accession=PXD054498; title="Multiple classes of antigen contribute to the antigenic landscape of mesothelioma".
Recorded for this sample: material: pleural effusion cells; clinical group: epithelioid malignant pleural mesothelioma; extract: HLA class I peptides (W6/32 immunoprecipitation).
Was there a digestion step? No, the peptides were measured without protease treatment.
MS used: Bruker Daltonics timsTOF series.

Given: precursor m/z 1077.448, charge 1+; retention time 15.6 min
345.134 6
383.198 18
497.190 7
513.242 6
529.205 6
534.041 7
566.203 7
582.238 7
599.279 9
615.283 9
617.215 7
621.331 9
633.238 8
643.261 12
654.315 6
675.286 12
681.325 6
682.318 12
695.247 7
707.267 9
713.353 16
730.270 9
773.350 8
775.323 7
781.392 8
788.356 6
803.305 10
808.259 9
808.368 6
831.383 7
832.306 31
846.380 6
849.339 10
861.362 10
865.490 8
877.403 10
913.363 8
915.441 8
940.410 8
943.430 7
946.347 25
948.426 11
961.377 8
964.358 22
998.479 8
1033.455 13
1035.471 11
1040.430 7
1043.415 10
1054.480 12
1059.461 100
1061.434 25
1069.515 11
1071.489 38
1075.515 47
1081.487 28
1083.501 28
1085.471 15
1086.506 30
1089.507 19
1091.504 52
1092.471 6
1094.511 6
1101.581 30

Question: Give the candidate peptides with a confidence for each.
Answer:
1. SEFDSEHNL, 0.99

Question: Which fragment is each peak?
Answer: 383.20: y3, 566.20: b5, 582.24: y5-NH3, 599.28: y5, 695.25: b6, 832.31: b7, 861.36: y7, 946.35: b8

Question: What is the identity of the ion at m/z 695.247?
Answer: The ion b6 gives the peak at m/z 695.247; it corresponds to the first 6 residues (SEFDSE), charge 1+.

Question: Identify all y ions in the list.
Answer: y3, y5 and y7.